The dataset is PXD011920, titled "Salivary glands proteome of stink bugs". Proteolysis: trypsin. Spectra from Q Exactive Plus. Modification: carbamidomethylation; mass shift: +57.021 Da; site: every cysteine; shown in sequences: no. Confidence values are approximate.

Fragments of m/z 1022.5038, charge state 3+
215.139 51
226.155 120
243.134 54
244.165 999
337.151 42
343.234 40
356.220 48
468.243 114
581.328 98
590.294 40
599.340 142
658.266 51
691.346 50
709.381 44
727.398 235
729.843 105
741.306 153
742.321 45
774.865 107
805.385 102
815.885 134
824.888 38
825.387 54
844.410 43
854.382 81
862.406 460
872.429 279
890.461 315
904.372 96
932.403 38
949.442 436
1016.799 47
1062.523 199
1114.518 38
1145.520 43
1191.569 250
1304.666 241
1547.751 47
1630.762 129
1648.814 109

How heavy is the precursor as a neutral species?
3064.490 Da, found by subtracting 1.00728 from the m/z and multiplying the difference by 3.

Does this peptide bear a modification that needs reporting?
No reportable modification.

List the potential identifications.
* EGVSLLQYPTDDSAATILELSGNTCSVPK (0.99)

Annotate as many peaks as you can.
215.139 -> internal TI | 226.155 -> y2-H2O | 243.134 -> internal LE | 244.165 -> y2 | 343.234 -> y3 | 356.220 -> internal ILE | 468.243 -> b5-H2O | 581.328 -> b6-H2O | 590.294 -> y5 | 599.340 -> b6 | 691.346 -> y6 | 709.381 -> y13^2 | 727.398 -> b7 | 805.385 -> y7 | 862.406 -> y8 | 890.461 -> b8 | 932.403 -> y9-NH3 | 949.442 -> y9 | 1062.523 -> y10 | 1191.569 -> y11 | 1304.666 -> y12 | 1630.762 -> b16-H2O

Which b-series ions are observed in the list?
b6, b7 and b8.

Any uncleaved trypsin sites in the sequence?
None.